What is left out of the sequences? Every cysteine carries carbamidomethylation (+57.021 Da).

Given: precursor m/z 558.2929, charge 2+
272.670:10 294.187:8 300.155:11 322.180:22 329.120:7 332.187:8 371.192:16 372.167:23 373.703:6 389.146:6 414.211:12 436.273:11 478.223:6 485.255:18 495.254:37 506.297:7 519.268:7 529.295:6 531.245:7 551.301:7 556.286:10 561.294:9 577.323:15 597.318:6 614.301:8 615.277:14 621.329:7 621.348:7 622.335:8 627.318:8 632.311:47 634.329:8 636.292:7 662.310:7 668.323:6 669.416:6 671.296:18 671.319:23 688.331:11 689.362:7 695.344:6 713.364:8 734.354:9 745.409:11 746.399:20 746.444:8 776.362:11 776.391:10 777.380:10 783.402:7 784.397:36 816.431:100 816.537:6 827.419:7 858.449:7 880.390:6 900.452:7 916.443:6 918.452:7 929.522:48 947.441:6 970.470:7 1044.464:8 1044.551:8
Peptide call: ADIALHYANK - 0.99
Mods: none
Error: -5.2 ppm
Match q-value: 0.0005
Cleavage: one end was not made by the enzyme
Stretches of unproven order: A8-K10
Matched peaks: y3 (332.187) | y4 (495.254) | y5 (632.311) | y6 (745.409) | y7 (816.431) | y8 (929.522) | y9 (1044.551) | b3 (300.155) | b4 (371.192) | b6 (621.329) | b7 (784.397) | y4-NH3 (478.223) | y5-NH3 (615.277) | internal HYA (372.167) | internal LHY (414.211)

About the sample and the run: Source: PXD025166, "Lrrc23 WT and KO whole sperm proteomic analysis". Sample species: Mus musculus. Conditions of this sample: material: sperm; genotype: Lrrc23 knockout; extract: urea lysate, trypsin digest. Cleavage enzyme: trypsin. Acquired on timsTOF Pro.